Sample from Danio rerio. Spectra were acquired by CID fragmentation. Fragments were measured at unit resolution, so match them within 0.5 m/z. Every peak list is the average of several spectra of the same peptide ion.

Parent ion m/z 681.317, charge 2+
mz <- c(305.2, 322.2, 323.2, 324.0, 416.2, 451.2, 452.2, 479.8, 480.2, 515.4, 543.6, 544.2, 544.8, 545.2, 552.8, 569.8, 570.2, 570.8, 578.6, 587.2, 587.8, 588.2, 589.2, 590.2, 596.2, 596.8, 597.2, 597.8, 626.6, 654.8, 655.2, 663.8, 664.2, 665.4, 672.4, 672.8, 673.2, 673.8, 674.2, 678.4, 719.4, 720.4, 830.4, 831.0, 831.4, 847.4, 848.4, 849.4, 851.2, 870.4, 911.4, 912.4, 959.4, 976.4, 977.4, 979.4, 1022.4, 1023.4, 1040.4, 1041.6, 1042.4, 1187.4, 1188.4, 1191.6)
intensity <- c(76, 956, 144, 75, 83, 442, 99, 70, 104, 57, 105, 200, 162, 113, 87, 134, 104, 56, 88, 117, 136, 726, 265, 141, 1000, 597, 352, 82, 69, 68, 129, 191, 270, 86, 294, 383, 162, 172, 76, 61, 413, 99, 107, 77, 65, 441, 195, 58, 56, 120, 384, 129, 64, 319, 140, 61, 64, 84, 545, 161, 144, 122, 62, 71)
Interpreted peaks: 305.2 [y2-NH3], 322.2 [y2], 451.2 [y3], 452.2 [y3 isotope], 479.8 [y7-H2O++], 515.4 [b5], 552.8 [y8++], 570.2 [y4-H2O], 588.2 [y4], 589.2 [y4 isotope], 596.2 [y9++], 672.4 [prec-H2O++], 719.4 [y5], 720.4 [y5 isotope], 847.4 [y6], 848.4 [y6 isotope], 911.4 [b8], 912.4 [b8 isotope], 959.4 [y7-NH3], 976.4 [y7], 977.4 [y7 isotope], 1022.4 [b9-H2O], 1023.4 [b9-NH3], 1040.4 [b9], 1041.6 [b9 isotope], 1187.4 [b10], 1188.4 [b10 isotope], 1191.6 [y9]
ID: GISQEQMHEFR (secure)
Modifications: none
Molecular formula: C57H88N18O19S
Calculated monoisotopic mass: 1360.6194 Da
Intensity explained: 60%
Cleavages seen: 9 of 10